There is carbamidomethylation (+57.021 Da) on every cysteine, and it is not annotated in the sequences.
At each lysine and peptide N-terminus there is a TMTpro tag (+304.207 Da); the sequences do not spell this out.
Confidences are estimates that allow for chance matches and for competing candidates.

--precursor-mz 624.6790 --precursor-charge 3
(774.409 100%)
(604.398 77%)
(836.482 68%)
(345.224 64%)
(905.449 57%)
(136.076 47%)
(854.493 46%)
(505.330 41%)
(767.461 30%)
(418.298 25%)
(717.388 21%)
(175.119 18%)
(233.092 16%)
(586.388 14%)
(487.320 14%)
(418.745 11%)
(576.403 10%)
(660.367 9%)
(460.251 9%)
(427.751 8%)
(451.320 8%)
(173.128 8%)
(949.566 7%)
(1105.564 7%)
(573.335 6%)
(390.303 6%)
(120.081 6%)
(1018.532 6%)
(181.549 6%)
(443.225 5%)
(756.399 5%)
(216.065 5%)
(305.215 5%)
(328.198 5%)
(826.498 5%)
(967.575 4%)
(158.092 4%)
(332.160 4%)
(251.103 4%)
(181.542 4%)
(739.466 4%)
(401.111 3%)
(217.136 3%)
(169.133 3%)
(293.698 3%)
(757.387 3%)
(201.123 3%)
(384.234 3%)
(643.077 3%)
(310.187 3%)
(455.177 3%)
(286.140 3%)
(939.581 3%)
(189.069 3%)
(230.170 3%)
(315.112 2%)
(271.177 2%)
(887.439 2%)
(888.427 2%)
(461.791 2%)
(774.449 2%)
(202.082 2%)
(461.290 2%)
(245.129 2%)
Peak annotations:
175.12  y1
345.22  y3
460.25  y4
573.34  y5
660.37  y6
717.39  y7
774.41  y8
905.45  y9
1018.53  y10
1105.56  y11
418.30  b1
505.33  b2
604.40  b3
767.46  b4
854.49  b5
967.58  b6
158.09  y1-17
271.18  y2-17
328.20  y3-17
443.23  y4-17
756.40  y8-18
757.39  y8-17
887.44  y9-18
888.43  y9-17
487.32  b2-18
586.39  b3-18
836.48  b5-18
949.57  b6-18
390.30  a1
576.40  a3
739.47  a4
826.50  a5
939.58  a6
173.13  int(SI-28)
189.07  int(MG)
201.12  int(SI)
202.08  int(GGS)
217.14  int(IM-28)
233.09  int(YS-18)
245.13  int(IM)
251.10  int(YS)
286.14  int(IDG)
332.16  int(SIM)
136.08  imm Y
305.22  intact tag
Leading candidate: ISVYSIMGGSIDGLR
Confidence in the match: 0.99
Lower-ranked matches: none
Modified residues: only the fixed ones | Calculated mass: 1871.0147 Da | Error: +0.2 ppm | Bonds covered: 13 of 14 | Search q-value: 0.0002 | From protein: Protein transport protein Sec31A (Sec31a, Q3UPL0) | Neutral mass: 1871.015 Da | Residues whose order the peaks leave open: G13-L14

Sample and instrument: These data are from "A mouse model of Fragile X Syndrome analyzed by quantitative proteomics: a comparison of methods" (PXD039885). This one is from Mus musculus. Sample conditions: material: cerebellum; tmt mix: wild type and Fmr1 knockout. Proteins were proteolysed with trypsin. Acquisition: HCD on Orbitrap Eclipse.